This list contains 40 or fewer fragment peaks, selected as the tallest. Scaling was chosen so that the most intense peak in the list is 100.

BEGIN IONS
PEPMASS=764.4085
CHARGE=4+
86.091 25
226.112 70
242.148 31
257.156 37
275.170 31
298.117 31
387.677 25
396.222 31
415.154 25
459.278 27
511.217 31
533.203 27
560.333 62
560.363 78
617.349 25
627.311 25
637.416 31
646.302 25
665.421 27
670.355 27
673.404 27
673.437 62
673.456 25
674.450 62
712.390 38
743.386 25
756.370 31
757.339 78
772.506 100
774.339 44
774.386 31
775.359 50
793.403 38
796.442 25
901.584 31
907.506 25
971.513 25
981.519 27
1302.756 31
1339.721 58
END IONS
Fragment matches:
275.170,y2
560.333,y5
673.437,y6
772.506,y7
242.148,b2
627.311,b6
774.339,b7
511.217,b5-NH3
396.222,PQLG internal
415.154,QDGN internal
Plausible peptides:
1. LQDGNVM[+15.9949]PQLGLGVWQASNEEVITAIQK: 90%
Modifications: oxidation on M7 | Monoisotopic mass: 3053.5492 Da | Mass error: +18.2 ppm | Bond coverage: 7 of 27 | Residues whose order the peaks leave open: L1-Q2, D3-V6, P8-E21, T24-I26, Q27-K28

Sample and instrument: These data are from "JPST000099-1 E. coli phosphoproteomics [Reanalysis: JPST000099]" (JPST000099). Sampled organism(s): Escherichia coli. The sample: extract: phosphopeptide enrichment. Digestion of the proteins employed trypsin. Run on TripleTOF 5600.